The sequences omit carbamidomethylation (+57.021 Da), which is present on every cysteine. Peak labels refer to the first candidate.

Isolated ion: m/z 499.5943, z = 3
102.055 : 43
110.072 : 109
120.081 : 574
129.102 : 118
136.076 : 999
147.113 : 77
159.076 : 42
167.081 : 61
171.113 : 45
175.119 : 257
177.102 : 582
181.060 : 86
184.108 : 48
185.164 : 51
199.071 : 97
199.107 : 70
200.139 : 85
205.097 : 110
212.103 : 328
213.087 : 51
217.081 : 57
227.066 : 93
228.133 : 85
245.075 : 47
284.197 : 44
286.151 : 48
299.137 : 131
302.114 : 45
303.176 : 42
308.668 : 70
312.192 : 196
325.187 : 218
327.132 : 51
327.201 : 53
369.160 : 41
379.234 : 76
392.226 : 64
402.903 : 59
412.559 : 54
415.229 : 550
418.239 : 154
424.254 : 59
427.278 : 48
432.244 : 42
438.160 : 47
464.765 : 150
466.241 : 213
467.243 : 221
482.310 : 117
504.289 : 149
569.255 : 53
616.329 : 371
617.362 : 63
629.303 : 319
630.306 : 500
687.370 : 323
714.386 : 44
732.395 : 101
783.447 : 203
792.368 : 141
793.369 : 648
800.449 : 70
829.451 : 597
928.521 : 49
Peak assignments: 175.12 -> y1 | 504.29 -> y4 | 732.40 -> y6 | 829.45 -> y7 | 415.23 -> y7^2 | 928.52 -> y8 | 464.77 -> y8^2 | 418.24 -> y11^3 | 245.08 -> b2 | 569.26 -> b5 | 714.39 -> y6-H2O | 227.07 -> b2-H2O | 438.16 -> b4-H2O | 102.06 -> a1 | 217.08 -> a2 | 325.19 -> int PNL | 327.20 -> int NLV | 424.25 -> int PNLV
Best match: EDPNLVPS[Formyl]ISNKR
Match confidence: 0.90
Formula: C63H105N19O23
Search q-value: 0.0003

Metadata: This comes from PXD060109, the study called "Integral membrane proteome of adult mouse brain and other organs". Origin (species): Mus musculus. Experimental condition: genotype: wild type; material: heart; extract: integral membrane fraction (carbonate-extracted); time: adult. Protein digestion was performed with trypsin.